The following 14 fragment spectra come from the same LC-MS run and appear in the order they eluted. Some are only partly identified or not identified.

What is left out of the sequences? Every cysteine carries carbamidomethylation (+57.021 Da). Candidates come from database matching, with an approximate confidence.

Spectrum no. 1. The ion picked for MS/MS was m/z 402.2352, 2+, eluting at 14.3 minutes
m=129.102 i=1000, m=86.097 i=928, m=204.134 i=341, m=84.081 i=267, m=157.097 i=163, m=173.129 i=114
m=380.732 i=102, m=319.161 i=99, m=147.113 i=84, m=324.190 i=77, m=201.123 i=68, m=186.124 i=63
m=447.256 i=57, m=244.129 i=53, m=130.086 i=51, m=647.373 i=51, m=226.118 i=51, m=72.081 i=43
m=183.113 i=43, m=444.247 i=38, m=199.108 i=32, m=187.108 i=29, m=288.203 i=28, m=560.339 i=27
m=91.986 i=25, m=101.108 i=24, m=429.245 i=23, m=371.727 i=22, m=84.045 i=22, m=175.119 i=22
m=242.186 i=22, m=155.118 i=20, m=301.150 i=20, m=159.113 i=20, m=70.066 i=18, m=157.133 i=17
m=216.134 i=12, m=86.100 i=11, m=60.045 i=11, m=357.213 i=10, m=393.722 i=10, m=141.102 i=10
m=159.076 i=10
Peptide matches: {"[Carbamyl]-LSLKDGK": "90%"}
Monoisotopic mass: 802.4549 Da
Ion assignments: 60.05: imm. S; 84.08: imm. K-NH3; 86.10: imm. L/I; 101.11: imm. K; 129.10: a(1); 130.09: y(1)-NH3; 147.11: y(1); 157.10: b(1); 173.13: int. SL-CO; 183.11: int. SL-H2O; 186.12: y(2)-H2O; 187.11: y(2)-NH3; 201.12: int. SL; 204.13: y(2); 216.13: a(2); 226.12: b(2)-H2O; 242.19: int. LK; 244.13: b(2); 301.15: y(3)-H2O; 319.16: y(3); 324.19: y(6)^2; 357.21: b(3); 393.72: precursor-NH3^2; 429.25: y(4)-H2O; 444.25: int. SLKD; 447.26: y(4); 560.34: y(5); 647.37: y(6)

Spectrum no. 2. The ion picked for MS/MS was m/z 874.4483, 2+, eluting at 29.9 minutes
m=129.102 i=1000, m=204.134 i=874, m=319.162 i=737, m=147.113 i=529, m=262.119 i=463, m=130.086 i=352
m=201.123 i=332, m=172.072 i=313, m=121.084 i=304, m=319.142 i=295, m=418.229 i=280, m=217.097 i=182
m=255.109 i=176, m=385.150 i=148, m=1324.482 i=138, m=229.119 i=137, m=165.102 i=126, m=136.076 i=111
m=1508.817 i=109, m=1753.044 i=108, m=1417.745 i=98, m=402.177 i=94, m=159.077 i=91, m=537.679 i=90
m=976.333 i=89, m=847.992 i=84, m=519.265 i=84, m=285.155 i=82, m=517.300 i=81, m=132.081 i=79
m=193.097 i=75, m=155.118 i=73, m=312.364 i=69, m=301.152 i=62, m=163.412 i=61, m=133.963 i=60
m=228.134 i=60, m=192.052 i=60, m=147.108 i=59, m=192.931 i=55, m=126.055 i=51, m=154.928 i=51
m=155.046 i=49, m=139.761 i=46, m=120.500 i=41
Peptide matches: {"FNGTVEVEAGNLVVN[Deamidated]GK": "98%"}
Monoisotopic mass: 1746.8788 Da
Ion assignments: 129.10: y(1)-H2O; 130.09: y(1)-NH3; 147.11: y(1); 159.08: int. GT; 172.07: int. NG; 201.12: int. TV; 204.13: y(2); 228.13: int. NL; 229.12: int. VE; 262.12: b(2); 285.16: int. GNL; 301.15: y(3)-H2O; 319.14: b(3); 319.16: y(3); 402.18: b(4)-H2O; 418.23: y(4); 517.30: y(5)

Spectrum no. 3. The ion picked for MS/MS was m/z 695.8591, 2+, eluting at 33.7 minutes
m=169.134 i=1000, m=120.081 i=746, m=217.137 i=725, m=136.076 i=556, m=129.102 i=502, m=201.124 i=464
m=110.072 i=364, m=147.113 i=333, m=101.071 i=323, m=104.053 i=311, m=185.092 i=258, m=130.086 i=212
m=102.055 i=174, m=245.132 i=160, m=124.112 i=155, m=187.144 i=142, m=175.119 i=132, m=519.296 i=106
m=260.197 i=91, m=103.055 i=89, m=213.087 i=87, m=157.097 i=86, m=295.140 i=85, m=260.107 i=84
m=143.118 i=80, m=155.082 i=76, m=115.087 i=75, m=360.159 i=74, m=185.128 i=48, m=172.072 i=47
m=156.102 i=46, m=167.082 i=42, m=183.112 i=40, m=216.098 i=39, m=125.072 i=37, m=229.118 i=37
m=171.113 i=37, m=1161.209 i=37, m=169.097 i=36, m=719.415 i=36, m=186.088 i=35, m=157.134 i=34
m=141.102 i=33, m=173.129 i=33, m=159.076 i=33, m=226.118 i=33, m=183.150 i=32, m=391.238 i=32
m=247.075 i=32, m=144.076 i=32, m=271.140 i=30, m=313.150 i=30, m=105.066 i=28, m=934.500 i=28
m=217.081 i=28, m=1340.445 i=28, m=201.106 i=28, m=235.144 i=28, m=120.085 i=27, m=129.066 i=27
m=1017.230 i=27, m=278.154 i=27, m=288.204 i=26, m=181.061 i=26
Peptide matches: {"IMDPSQTVGAMLK": "99%"}
Monoisotopic mass: 1389.6996 Da
Ion assignments: 101.07: imm. Q; 104.05: imm. M; 129.10: y(1)-H2O; 130.09: y(1)-NH3; 147.11: y(1); 217.14: a(2); 245.13: b(2); 260.11: int. GAM; 260.20: y(2); 295.14: int. PSQ-H2O; 313.15: int. PSQ; 360.16: b(3); 391.24: y(3); 519.30: y(5); 719.42: y(7); 934.50: y(9)

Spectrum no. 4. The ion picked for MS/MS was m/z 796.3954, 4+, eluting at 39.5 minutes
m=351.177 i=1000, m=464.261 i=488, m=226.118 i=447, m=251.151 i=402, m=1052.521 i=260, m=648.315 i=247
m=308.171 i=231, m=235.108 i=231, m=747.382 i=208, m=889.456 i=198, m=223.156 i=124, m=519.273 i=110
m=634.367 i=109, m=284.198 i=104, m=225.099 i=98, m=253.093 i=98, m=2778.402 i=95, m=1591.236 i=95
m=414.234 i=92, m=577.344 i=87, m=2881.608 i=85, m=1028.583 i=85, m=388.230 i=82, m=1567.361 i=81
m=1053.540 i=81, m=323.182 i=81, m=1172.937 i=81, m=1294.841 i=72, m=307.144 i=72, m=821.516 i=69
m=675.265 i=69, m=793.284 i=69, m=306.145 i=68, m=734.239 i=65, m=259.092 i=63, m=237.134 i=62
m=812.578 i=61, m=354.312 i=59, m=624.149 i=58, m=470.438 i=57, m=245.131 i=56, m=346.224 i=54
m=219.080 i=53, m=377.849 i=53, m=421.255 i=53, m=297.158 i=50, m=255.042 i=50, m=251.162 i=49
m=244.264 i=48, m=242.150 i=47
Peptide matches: {"[Carbamyl]-AVHLLGLMSPGGVHSHEDHIYAAVEMAAAR": "40%"}
Ion assignments: 219.08: int. MS; 223.16: int. HL-CO; 225.10: int. HS; 235.11: int. YA; 237.13: int. VH; 242.15: int. AAV; 245.13: int. LM; 251.15: int. HL; 253.09: int. DH; 284.20: int. LLG; 306.15: int. YAA; 323.18: a(3); 351.18: b(3); 388.23: y(4); 421.26: int. HLLG; 464.26: b(4); 519.27: y(5); 577.34: b(5); 634.37: b(6); 648.32: y(6); 747.38: y(7); 889.46: y(9); 1052.52: y(10)

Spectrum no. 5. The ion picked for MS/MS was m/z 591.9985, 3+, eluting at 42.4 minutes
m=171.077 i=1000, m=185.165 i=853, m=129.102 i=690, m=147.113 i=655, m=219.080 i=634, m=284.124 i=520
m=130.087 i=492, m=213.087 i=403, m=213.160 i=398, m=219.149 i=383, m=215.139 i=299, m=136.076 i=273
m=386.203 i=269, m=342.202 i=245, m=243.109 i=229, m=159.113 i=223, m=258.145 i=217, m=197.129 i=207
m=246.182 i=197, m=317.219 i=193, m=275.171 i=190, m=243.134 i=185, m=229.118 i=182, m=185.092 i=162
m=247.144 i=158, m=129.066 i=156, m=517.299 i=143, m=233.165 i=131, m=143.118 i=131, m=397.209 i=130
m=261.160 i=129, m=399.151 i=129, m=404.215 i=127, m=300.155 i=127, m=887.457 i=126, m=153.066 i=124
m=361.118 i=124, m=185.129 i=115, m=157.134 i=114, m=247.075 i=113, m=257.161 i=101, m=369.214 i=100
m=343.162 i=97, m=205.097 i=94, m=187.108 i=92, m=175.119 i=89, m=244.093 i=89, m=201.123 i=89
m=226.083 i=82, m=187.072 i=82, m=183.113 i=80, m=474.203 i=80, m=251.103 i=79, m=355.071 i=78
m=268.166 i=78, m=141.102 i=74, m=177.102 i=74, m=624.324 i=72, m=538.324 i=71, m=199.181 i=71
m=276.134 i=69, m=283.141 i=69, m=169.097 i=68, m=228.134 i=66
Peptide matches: {"LVEILTAFGANQIEQK": "90%"}
Monoisotopic mass: 1772.9672 Da
Ion assignments: 129.10: y(1)-H2O; 130.09: y(1)-NH3; 147.11: y(1); 185.17: a(2); 213.16: b(2); 243.11: int. GAN; 257.16: y(2)-H2O; 258.15: y(2)-NH3; 275.17: y(2); 276.13: int. AFG; 342.20: b(3); 386.20: y(3)-H2O; 404.22: y(3); 517.30: y(4); 887.46: y(8)

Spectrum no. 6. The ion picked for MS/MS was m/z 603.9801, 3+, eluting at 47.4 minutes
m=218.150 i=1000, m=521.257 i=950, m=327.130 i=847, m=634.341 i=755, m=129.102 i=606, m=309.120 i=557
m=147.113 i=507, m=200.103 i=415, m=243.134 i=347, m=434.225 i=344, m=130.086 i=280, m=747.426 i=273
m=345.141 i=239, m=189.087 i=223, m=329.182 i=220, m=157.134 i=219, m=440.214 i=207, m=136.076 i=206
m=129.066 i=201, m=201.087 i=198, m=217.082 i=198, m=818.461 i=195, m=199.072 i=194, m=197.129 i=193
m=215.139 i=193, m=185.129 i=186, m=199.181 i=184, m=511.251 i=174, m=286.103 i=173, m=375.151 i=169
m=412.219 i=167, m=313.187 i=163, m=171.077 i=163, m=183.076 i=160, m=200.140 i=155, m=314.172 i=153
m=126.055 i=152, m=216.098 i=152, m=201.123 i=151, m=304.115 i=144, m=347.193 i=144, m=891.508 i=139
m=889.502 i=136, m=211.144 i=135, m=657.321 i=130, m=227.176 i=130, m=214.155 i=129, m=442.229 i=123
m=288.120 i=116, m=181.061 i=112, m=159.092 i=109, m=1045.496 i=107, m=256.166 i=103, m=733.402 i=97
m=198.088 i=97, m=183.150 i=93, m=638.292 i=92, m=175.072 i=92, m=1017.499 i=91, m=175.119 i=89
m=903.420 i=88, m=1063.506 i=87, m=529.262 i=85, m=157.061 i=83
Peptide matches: {"ESQIAQLEAALLSSEAK + a sodium ion in place of a proton (+21.982 Da) (site open)": "90%"}
Ion assignments: 129.10: y(1)-H2O; 130.09: y(1)-NH3; 147.11: y(1); 157.06: int. SS-H2O; 157.13: int. IA-CO; 175.07: int. SS; 183.08: int. EA-H2O; 185.13: int. IA; 189.09: a(2); 198.09: int. SQ-H2O; 199.07: b(2)-H2O; 199.18: int. LL-CO; 200.10: int. AQ; 200.14: y(2)-H2O; 201.09: int. EA; 201.12: y(2)-NH3; 216.10: int. SQ; 217.08: b(2); 218.15: y(2); 227.18: int. LL; 256.17: int. AAL; 286.10: int. SSE-H2O; 288.12: int. SEA; 304.12: int. SSE; 313.19: int. QIA; 327.13: b(3)-H2O; 329.18: y(3)-H2O; 345.14: b(3); 347.19: y(3); 375.15: int. SSEA; 434.23: y(4); 440.21: b(4)-H2O; 511.25: b(5)-H2O; 521.26: y(5); 529.26: b(5); 634.34: y(6); 657.32: b(6); 733.40: y(14)^2; 747.43: y(7); 818.46: y(8); 889.50: y(9); 903.42: b(8)-H2O; 1045.50: b(10)-H2O; 1063.51: b(10)

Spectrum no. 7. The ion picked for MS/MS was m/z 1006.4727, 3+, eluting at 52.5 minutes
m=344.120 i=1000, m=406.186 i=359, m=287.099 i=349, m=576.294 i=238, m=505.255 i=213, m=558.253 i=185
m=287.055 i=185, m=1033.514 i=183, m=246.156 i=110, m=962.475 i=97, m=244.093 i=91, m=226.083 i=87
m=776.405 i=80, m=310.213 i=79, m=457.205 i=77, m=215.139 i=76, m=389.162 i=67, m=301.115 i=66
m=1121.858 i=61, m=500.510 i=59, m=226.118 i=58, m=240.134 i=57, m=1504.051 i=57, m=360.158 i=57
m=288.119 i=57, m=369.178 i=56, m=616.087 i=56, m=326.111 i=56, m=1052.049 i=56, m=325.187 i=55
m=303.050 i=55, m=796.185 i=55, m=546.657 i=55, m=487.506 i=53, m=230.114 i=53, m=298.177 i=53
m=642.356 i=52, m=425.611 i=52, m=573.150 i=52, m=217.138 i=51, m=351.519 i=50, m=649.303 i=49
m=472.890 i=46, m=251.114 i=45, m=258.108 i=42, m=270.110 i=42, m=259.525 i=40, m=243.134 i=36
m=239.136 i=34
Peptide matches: {"[Carbamyl]-ENGLTPVLCIGESEAQNEAGETVAVCAR": "40%"}
Ion assignments: 215.14: int. LT; 226.08: int. NE-H2O; 244.09: int. NE; 246.16: y(2); 258.11: int. EAG; 270.11: int. SEA-H2O; 287.10: b(2); 288.12: int. SEA; 298.18: int. TPV; 310.21: int. PVL; 326.11: b(3)-H2O; 344.12: b(3); 389.16: y(3)-NH3; 406.19: y(3); 457.21: b(4); 505.26: y(4); 558.25: b(5); 576.29: y(5); 776.41: y(7); 962.48: y(9); 1033.51: y(10)

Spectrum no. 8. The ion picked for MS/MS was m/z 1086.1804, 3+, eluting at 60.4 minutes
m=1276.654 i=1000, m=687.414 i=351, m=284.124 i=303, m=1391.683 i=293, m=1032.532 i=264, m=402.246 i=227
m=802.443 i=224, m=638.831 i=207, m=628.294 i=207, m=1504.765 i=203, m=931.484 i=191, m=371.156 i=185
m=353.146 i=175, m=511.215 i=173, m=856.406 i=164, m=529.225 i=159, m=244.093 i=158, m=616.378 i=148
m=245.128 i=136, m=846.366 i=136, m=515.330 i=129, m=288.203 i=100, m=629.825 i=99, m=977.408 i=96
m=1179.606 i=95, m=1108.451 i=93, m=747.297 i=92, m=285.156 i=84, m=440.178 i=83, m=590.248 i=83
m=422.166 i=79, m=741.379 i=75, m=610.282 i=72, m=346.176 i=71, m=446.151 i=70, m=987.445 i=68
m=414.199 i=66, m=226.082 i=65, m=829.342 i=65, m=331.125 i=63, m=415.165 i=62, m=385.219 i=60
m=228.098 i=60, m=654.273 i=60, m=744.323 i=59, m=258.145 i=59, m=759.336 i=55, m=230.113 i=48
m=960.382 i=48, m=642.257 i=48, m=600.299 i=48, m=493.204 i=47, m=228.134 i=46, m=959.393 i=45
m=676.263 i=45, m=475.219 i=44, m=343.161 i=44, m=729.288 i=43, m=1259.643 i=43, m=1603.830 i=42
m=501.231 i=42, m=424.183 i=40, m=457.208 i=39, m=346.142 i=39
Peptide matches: {"GINESDMVMM[Oxidation]PDASSAVLDPFTEDATLNIR picked at isotope +1": "85%"}
Monoisotopic mass: 3254.4781 Da
Ion assignments: 226.08: int. NE-H2O; 228.13: int. IN; 244.09: int. NE; 245.13: int. PF; 258.15: int. SAV; 284.12: int. PDA; 285.16: b(3); 288.20: y(2); 331.13: int. NES; 346.14: int. DMV; 346.18: int. PFT; 371.16: int. PDAS; 385.22: y(3)-NH3; 402.25: y(3); 414.20: b(4); 446.15: int. NESD; 475.22: int. PFTE; 501.23: b(5); 515.33: y(4); 529.23: int. PDASSA; 590.25: int. PFTED; 616.38: y(5); 629.83: y(11)-H2O^2; 638.83: y(11)^2; 687.41: y(6); 729.29: b(7)-H2O; 747.30: b(7); 802.44: y(7); 829.34: b(8)-NH3; 846.37: b(8); 931.48: y(8); 959.39: b(9)-H2O; 960.38: b(9)-NH3; 977.41: b(9); 1032.53: y(9); 1179.61: y(10); 1276.65: y(11); 1391.68: y(12); 1504.77: y(13); 1603.83: y(14)

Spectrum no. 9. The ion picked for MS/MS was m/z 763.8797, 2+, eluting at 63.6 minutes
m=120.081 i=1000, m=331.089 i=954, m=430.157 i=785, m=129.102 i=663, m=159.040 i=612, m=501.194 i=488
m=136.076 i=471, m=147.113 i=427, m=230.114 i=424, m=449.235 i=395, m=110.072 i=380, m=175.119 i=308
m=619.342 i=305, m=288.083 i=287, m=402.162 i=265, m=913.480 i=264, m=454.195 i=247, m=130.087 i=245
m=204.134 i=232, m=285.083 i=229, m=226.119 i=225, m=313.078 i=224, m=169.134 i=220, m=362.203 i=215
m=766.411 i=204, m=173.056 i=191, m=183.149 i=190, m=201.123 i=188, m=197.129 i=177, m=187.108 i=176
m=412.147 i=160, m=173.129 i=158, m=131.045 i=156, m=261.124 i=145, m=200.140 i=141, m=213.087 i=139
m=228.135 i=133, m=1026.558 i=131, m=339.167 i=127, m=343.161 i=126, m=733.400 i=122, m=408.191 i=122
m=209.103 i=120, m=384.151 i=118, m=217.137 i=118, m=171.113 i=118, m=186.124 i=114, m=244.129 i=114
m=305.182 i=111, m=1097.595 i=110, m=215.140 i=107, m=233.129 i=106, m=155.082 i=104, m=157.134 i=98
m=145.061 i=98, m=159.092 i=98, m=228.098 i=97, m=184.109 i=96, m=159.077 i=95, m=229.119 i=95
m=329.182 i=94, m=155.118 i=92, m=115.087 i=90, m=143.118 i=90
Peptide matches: {"[Carbamyl]-DGDVAIFFGLSGTGK": "80%"}
Ion assignments: 120.08: imm. F; 129.10: y(1)-H2O; 130.09: y(1)-NH3; 131.05: a(1); 143.12: int. VA-CO; 145.06: int. SG; 147.11: y(1); 159.04: b(1); 159.08: int. GT; 171.11: int. VA; 173.06: int. GD; 173.13: int. LS-CO; 186.12: y(2)-H2O; 187.11: y(2)-NH3; 201.12: int. LS; 204.13: y(2); 305.18: y(3); 313.08: b(3)-H2O; 331.09: b(3); 343.16: int. GDVA; 362.20: y(4); 402.16: a(4); 412.15: b(4)-H2O; 430.16: b(4); 449.24: y(5); 501.19: b(5); 619.34: y(7); 766.41: y(8); 913.48: y(9); 1026.56: y(10); 1097.60: y(11)

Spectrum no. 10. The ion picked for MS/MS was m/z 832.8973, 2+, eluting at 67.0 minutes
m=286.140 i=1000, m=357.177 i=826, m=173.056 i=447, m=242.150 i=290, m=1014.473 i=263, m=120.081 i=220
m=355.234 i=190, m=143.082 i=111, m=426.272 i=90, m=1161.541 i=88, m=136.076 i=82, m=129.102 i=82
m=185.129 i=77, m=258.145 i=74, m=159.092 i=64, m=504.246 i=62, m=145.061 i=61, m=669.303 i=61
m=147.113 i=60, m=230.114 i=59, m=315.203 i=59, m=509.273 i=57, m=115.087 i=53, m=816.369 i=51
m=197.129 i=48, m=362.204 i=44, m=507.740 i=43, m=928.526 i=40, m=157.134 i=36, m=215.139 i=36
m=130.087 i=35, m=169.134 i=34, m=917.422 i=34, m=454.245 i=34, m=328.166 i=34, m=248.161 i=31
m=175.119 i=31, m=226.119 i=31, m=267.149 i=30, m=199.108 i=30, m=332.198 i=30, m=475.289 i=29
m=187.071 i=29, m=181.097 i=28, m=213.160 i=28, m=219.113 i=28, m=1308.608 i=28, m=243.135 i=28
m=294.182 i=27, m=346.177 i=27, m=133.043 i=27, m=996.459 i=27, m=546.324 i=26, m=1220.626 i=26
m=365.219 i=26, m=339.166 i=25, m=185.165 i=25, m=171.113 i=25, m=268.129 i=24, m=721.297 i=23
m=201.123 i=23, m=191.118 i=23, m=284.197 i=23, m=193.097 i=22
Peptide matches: {"[Carbamyl]-ELAFFPTFCGSAFK": "90%"}
Monoisotopic mass: 1663.7705 Da
Ion assignments: 120.08: imm. F; 129.10: y(1)-H2O; 130.09: y(1)-NH3; 133.04: imm. C(cam); 145.06: a(1); 147.11: y(1); 157.13: int. LA-CO; 171.11: int. PT-CO; 173.06: b(1); 181.10: int. PT-H2O; 185.13: int. LA; 191.12: int. AF-CO; 199.11: int. PT; 219.11: int. AF; 258.15: a(2); 268.13: b(2)-H2O; 286.14: b(2); 294.18: y(2); 328.17: int. FPT-H2O; 332.20: int. LAF; 339.17: b(3)-H2O; 346.18: int. FPT; 357.18: b(3); 365.22: y(3); 504.25: b(4); 507.74: y(9)^2; 509.27: y(5); 669.30: y(6); 816.37: y(7); 917.42: y(8); 996.46: y(9)-H2O; 1014.47: y(9); 1161.54: y(10); 1308.61: y(11)

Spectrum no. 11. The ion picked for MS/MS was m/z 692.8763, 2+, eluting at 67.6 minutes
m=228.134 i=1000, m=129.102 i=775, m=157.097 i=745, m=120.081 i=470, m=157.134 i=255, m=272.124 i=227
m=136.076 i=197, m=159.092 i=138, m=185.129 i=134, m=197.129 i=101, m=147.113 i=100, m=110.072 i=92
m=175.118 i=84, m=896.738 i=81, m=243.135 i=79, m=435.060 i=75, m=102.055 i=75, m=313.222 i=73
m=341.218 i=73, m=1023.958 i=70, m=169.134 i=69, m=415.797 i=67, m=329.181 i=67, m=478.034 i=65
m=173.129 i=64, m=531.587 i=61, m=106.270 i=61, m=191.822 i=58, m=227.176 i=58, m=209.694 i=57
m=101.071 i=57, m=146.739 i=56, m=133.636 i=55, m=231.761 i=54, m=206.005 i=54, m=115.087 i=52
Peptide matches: none found

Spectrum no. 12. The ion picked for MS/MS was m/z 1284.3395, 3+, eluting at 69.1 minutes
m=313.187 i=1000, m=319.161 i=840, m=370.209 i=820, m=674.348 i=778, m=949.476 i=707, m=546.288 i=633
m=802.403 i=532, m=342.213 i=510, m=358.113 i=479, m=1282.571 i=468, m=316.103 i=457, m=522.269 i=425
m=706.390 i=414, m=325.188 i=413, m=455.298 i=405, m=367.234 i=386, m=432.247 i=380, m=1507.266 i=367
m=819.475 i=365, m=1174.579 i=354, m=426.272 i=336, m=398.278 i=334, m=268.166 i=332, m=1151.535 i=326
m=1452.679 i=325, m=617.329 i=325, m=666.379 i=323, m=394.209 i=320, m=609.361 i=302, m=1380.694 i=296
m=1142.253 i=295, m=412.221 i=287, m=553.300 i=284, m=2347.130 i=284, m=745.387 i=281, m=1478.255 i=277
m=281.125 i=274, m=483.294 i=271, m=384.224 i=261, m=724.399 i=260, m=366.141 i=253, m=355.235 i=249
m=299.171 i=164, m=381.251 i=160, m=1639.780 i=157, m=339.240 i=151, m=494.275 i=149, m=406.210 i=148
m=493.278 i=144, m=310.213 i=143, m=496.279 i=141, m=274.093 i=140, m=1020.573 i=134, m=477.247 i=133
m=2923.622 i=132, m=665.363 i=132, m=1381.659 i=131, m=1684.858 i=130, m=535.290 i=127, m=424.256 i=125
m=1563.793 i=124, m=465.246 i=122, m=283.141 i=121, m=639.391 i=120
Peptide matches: {"ALIGAGPGSLGPVGLELPFIVDHSVAVMSDFGAGANIDGK picked at isotope +2": "90%"}
Monoisotopic mass: 3847.9819 Da
Ion assignments: 268.17: int. LGP; 283.14: int. GAGP; 299.17: int. ANI; 319.16: y(3); 355.24: b(4); 367.23: int. LGPV; 398.28: a(5); 412.22: int. PGSLG; 426.27: b(5); 432.25: y(4); 455.30: a(6); 465.25: int. IVDH; 483.29: b(6); 496.28: int. PVGLE; 546.29: y(5); 609.36: int. PVGLEL; 617.33: y(6); 674.35: y(7); 706.39: b(9)-H2O; 724.40: b(9); 745.39: y(8); 802.40: y(9); 819.48: b(10)-H2O; 949.48: y(10); 1151.54: y(12); 1282.57: y(13); 1381.66: y(14); 1452.68: y(15); 1478.26: y(29)^2; 2347.13: y(23)

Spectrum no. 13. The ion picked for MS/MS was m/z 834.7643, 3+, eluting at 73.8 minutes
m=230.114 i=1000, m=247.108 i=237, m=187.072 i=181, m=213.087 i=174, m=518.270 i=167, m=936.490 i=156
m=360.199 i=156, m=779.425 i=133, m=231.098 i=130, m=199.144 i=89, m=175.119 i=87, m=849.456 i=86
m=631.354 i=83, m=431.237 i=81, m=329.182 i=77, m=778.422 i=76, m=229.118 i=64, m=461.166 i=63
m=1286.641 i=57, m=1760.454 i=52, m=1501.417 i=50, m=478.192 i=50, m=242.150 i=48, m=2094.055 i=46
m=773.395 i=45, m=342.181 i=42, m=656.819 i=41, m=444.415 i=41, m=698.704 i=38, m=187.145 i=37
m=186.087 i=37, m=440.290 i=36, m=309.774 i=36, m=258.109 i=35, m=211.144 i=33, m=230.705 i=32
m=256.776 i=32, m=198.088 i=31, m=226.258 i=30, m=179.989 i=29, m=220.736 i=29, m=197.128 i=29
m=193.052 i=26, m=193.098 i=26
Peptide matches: {"QYGELDAAVYTIIQSAFLSAGQR picked at isotope +1": "90%"}
Monoisotopic mass: 2500.2598 Da
Ion assignments: 175.12: y(1); 242.15: int. AAV; 258.11: int. DAA; 329.18: int. IQS; 360.20: y(3); 431.24: y(4); 461.17: b(4)-NH3; 478.19: b(4); 518.27: y(5); 631.35: y(6); 778.42: y(7); 779.43: y(7) iso1; 849.46: y(8); 936.49: y(9)

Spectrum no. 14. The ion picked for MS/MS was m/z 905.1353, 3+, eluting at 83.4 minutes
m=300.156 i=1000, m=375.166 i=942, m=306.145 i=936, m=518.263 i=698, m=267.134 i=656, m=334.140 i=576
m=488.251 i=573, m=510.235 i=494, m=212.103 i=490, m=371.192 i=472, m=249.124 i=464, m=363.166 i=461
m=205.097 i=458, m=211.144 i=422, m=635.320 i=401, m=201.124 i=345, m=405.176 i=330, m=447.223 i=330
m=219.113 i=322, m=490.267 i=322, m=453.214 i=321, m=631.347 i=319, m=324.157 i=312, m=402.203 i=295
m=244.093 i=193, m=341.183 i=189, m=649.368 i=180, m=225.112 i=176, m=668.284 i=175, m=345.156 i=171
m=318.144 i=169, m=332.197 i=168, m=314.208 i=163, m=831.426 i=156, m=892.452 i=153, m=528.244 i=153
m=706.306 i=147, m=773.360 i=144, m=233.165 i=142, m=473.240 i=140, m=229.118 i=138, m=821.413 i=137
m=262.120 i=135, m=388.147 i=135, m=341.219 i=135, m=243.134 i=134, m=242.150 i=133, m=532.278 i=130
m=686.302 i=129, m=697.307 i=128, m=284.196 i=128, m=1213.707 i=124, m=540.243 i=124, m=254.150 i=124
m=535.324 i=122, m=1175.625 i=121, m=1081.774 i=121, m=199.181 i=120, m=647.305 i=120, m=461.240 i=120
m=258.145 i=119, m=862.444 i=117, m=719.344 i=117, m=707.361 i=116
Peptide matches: {"ALDAFIEAVSGTLQSGDQVALVGFGTF": "90%"}
Monoisotopic mass: 2712.3647 Da
Ion assignments: 249.12: y(2)-H2O; 258.15: int. AVS; 262.12: int. GFG; 267.13: y(2); 284.20: int. VAL; 300.16: b(3); 306.15: y(3)-H2O; 324.16: y(3); 332.20: int. AFI; 334.14: int. DAF; 341.22: int. ALVG; 363.17: int. GFGT; 371.19: b(4); 388.15: int. QSGD; 447.22: int. LDAF; 453.21: y(4)-H2O; 461.24: int. AFIE; 490.27: a(5); 510.24: y(5)-H2O; 518.26: b(5); 528.24: y(5); 631.35: b(6); 831.43: b(8)

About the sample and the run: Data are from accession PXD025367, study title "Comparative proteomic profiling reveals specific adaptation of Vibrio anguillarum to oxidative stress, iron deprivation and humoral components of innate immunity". Species sampled: Vibrio anguillarum. The study examines how the fish pathogen Vibrio anguillarum adapts its proteome to conditions mimicking vibriosis: growth phase, oxidative stress, iron limitation and exposure to salmon serum (complement). Cell pellets and secretomes were profiled by label-free proteomics. Proteolysis: trypsin. Fragmentation was carried out by HCD, with Q Exactive as the instrument.